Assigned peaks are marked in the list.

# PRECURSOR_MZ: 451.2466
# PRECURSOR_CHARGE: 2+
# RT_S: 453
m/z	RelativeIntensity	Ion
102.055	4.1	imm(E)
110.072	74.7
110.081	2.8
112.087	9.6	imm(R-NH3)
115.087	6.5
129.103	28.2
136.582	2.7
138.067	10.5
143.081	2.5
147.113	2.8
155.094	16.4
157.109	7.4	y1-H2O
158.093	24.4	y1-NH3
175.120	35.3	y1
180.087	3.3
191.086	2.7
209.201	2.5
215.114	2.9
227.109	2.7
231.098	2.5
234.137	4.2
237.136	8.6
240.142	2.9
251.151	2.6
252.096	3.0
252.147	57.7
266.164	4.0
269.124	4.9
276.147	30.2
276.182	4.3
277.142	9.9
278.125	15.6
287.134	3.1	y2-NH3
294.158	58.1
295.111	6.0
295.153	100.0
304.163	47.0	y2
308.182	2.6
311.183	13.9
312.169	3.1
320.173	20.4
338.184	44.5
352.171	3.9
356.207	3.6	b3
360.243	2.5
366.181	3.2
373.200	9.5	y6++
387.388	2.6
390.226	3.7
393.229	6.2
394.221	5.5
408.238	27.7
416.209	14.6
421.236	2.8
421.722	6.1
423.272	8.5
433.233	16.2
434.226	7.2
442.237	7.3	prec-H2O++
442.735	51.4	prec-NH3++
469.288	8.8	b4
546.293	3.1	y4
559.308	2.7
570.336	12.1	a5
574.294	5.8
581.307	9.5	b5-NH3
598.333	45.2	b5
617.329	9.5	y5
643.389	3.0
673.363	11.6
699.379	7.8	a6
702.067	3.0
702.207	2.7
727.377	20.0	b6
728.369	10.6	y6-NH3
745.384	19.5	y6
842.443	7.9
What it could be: {"RQALEER": "high"}
PTMs: none | Monoisotopic mass: 900.4777 Da | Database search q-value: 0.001 | Measured neutral mass: 900.479 Da | Order not shown by the fragments: none

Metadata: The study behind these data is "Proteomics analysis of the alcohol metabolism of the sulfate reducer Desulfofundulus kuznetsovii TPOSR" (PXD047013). The sample was obtained from Desulfofundulus sp. TPOSR. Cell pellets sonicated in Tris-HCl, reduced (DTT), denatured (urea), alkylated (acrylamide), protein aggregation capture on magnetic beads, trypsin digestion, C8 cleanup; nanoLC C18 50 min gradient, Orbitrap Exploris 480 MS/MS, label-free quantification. Recorded for this sample: strain: TPOSR (DSM 110707); genome: GCF_011393055.1; material: cells; treatment: lactate (20 mM) as electron donor; time: mid-exponential phase. Digestion protease: trypsin. Fragment spectra were generated by HCD and measured on Orbitrap Exploris 480.